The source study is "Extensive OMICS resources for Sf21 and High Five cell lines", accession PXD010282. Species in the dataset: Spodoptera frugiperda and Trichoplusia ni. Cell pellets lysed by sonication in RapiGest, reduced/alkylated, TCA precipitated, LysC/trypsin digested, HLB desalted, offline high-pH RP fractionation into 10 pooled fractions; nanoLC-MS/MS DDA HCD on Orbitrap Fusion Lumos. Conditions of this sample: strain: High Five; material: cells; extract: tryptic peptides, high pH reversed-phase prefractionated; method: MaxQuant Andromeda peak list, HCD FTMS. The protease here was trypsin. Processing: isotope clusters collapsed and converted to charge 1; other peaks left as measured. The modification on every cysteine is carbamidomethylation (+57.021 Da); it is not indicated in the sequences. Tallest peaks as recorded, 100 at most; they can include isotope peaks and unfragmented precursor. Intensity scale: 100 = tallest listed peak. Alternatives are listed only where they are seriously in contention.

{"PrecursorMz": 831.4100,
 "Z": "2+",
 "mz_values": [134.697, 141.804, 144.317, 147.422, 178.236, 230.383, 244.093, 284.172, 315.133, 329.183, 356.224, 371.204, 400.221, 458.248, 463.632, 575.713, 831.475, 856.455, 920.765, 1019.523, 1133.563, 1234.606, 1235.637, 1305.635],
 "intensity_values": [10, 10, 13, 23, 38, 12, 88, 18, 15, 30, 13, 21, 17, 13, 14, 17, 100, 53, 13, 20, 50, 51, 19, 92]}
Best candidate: AGDIATNYSDVALSHK - confident, 99%
Modifications: none; Calculated monoisotopic mass: 1660.8057 Da; Backbone bonds with an ion: 8 of 15; Source protein: UDP-glucose 4-epimerase (LOC113494210, A0A7E5VIV4); Protein positions: 318-333; Species: Trichoplusia ni; Measured neutral mass: 1660.805 Da; Order not shown by the fragments: A1-D3, S9-L13, H15-K16
Ion assignments: {"1305.635": "y(12)", "244.093": "b(3)", "856.455": "y(8)", "1234.606": "y(11)", "1133.563": "y(10)", "371.204": "y(3)", "1019.523": "y(9)", "284.172": "y(2)", "400.221": "IATN internal"}